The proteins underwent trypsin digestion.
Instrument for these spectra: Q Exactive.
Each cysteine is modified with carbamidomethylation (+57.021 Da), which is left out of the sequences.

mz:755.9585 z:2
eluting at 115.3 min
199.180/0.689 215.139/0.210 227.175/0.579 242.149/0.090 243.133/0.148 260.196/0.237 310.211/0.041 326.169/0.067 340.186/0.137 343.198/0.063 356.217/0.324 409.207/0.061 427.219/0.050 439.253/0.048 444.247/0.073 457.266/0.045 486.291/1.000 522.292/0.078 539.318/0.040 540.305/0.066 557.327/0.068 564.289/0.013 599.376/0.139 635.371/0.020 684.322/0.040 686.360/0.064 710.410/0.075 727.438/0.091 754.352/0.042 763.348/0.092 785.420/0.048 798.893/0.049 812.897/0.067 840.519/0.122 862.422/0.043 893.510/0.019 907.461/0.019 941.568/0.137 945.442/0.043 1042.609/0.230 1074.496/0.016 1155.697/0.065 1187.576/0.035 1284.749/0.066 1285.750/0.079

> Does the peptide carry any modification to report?
Modifications to report: none.

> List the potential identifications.
LLEITTLQIPEIK (99%)

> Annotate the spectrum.
a2 199.180, internal-IT 215.139, b2 227.175, internal-LQ 242.149, internal-LE 243.133, y2 260.196, internal-IPE 340.186, internal-TLQ 343.198, b3 356.217, internal-TTLQ 444.247, internal-LEIT 457.266, y4 486.291, y5 599.376, y6-NH3 710.410, y6 727.438, y7 840.519, y8 941.568, y9 1042.609, y10 1155.697, y11 1284.749, y11 13C 1285.750

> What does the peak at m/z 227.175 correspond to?
m/z 227.175 is labelled b2, which refers to the first 2 residues (LL), charge 1+.

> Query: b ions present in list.
b2 and b3.

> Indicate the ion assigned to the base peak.
Peak at m/z 486.291, assigned y4: the last 4 residues (PEIK), charge 1+.